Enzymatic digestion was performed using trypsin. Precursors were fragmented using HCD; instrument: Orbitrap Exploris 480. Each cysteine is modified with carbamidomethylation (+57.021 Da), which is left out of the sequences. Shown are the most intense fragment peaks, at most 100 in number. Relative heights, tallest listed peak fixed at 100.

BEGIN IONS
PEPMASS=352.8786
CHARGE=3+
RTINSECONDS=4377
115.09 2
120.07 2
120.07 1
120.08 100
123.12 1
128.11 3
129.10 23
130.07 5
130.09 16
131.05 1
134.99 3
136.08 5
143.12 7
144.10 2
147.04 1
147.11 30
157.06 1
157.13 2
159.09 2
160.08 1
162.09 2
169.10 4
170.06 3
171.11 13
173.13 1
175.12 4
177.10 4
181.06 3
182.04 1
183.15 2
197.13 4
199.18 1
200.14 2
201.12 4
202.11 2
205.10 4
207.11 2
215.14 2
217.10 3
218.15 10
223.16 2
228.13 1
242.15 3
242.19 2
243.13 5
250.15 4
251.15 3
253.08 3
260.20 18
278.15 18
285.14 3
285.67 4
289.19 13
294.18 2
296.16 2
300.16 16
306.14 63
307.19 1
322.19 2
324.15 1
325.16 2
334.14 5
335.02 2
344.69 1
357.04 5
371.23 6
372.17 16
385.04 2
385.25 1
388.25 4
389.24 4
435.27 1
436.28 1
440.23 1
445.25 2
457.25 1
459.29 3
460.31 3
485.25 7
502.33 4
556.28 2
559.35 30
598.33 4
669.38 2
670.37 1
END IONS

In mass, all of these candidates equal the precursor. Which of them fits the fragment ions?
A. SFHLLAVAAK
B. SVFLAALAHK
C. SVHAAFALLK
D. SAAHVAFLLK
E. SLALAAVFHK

(A)

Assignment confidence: 0.99
What each peak is:
y1+	147.11
y2+	218.15
y3+	289.19
y4+	388.25
y5+	459.29
b3+	372.17
b4+	485.25
b5+	598.33
b6+	669.38
y1-H2O+	129.10
y1-NH3+	130.09
y2-H2O+	200.14
y2-NH3+	201.12
y4-NH3+	371.23
a2+	207.11
internal AVA	242.15
immonium F	120.08